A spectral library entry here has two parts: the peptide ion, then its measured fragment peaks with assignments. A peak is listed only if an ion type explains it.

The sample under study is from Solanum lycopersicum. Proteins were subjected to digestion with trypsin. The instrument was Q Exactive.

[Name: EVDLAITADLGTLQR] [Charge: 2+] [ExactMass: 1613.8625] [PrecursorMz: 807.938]
质荷比, 相对强度, 归属
974.5272, 100, y9
1087.6110, 67, y10
687.4191, 42, y6
1158.6418, 36, y11
201.1240, 31, a2
326.1357, 27, b3-H2O
873.4785, 24, y8
344.1458, 21, b3
211.1077, 21, b2-H2O
574.3319, 11, y5
300.1558, 11, int(DLA)
439.2176, 11, b4-H2O
175.1189, 11, y1
229.1177, 10, b2
802.4443, 10, y7
1386.7703, 9, y13
528.2685, 9, b5
457.2324, 8, b4
Confidence: 99%

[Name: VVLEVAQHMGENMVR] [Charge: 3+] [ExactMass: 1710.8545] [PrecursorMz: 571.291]
质荷比, 相对强度, 归属
171.1491, 100, a2
973.4332, 59, y8
836.3749, 56, y7
705.3340, 52, y6
199.1442, 47, b2
243.1338, 40, int(LE)
487.2206, 27, y8 2+
175.1189, 24, y1
215.1390, 22, int(LE-CO)
1172.5280, 21, y10
342.2017, 19, int(VLE)
110.0717, 19, Imm-H
636.3019, 19, y11 2+
1101.4924, 17, y9
757.3657, 16, y13 2+
542.7386, 15, y9-NH3 2+
586.7686, 13, y10 2+
519.2689, 11, y4
542.2434, 11, y9-H2O 2+
700.8251, 10, y12 2+
201.1237, 9, int(EV-CO)
185.1648, 8, int(VL-CO)
213.1599, 7, int(VL)
691.8217, 7, y12-H2O 2+
229.1188, 7, int(EV)
1084.4581, 6, y9-NH3
Confidence: 99%

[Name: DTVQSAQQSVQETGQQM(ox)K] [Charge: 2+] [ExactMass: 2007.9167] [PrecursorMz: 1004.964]
质荷比, 相对强度, 归属
298.1401, 100, b3-H2O
708.3348, 91, y6
1151.5326, 74, y10
1087.5430, 72, y10-CH4SO
837.3798, 34, y7
228.1343, 33, int(VQ)
607.2863, 33, y5
965.4300, 33, y8
217.0818, 33, b2
948.4135, 32, y8-NH3
1414.6818, 28, y13-CH4SO
294.1482, 28, y2
1478.6718, 25, y13
1064.4974, 25, y9
1565.7216, 24, y14
415.1941, 23, int(QSAQ)
1407.6433, 23, y12
404.1937, 23, y3-H2O
444.2097, 20, b4
199.0707, 17, b2-H2O
Confidence: 99%

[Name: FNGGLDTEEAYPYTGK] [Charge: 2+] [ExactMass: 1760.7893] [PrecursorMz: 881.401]
质荷比, 相对强度, 归属
565.2977, 100, y5
120.0810, 45, Imm-F
305.1824, 23, y3
204.1347, 21, y2
229.0927, 15, int(NGG)
928.4456, 10, y8
1273.5721, 9, y11
728.3672, 9, y6
171.1130, 8, int(GL)
799.3928, 7, y7
262.1196, 7, b2
1386.6447, 6, y12
1158.5375, 6, y10
547.2869, 6, y5-H2O
359.1361, 5, b4-NH3
261.1248, 5, int(YP)
136.0757, 5, Imm-Y
129.1020, 5, y1-H2O
Confidence: 99%